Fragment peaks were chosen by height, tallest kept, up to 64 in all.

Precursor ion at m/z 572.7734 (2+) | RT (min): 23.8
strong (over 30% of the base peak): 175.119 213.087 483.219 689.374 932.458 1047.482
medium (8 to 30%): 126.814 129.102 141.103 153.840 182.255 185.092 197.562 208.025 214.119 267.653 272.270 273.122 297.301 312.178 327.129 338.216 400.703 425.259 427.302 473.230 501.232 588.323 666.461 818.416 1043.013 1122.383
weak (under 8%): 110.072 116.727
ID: PDNETYLHR (99%)
Molecular formula: C49H73N15O17; Calculated monoisotopic mass: 1143.5309 Da; Share of listed intensity explained: 61%; Precursor neutral mass: 1143.532 Da
Assigned peaks:
ion	m/z
y5	689.374
y8	1047.482
b2	213.087
y1	175.119
y7	932.458
y2	312.178
y4	588.323
b3	327.129
y6	818.416
a2	185.092
y3	425.259
y6-H2O++	400.703
immonium H	110.072

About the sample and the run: The sample was prepared from Homo sapiens. Fragmentation method: HCD.